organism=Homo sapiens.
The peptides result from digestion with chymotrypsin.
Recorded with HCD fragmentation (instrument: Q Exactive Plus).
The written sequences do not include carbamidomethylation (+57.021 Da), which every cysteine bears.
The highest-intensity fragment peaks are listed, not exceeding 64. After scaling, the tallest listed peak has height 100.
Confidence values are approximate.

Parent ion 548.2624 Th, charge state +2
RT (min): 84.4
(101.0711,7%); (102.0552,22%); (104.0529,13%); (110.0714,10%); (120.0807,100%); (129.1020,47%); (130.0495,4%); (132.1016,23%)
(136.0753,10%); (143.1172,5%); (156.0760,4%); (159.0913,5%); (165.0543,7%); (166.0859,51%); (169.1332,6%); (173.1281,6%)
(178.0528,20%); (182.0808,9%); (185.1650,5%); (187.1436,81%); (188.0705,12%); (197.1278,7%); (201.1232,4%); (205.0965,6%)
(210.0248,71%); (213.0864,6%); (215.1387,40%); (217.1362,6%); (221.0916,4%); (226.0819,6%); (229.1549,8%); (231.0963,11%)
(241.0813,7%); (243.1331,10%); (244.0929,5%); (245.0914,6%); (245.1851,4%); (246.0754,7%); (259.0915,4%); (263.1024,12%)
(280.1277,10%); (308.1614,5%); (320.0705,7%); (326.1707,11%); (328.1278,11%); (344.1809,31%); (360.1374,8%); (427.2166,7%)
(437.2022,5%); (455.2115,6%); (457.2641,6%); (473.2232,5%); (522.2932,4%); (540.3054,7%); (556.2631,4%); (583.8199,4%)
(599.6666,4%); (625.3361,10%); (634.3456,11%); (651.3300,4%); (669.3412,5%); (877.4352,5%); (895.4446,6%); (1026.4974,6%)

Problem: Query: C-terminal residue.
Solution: Phenylalanine [F].

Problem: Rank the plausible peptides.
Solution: TIELTEENF
How sure: secure
Competing matches: -

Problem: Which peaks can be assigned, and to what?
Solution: 166.0859 = y1, 280.1277 = y2, 215.1387 = b2, 344.1809 = b3, 457.2641 = b4, 263.1024 = y2-NH3, 197.1278 = b2-H2O, 326.1707 = b3-H2O, 540.3054 = b5-H2O, 669.3412 = b6-H2O, 187.1436 = a2, 213.0864 = internal TE-H2O, 226.0819 = internal EN-H2O, 231.0963 = internal TE, 241.0813 = internal EE-H2O, 243.1331 = internal IE, 244.0929 = internal EN, 259.0915 = internal EE, 360.1374 = internal TEE, 473.2232 = internal ELTE, 102.0552 = E immonium, 120.0807 = F immonium

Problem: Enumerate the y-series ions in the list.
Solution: y1 and y2.

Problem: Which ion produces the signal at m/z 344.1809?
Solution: The peak at m/z 344.1809 is the ion b3, which here means the first 3 residues (TIE), charge 1+.

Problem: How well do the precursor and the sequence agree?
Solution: The expected m/z is 548.2639, making the error -2.7 ppm.

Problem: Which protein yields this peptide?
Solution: ERC protein 2 (ERC2, O15083), residues 255 to 263.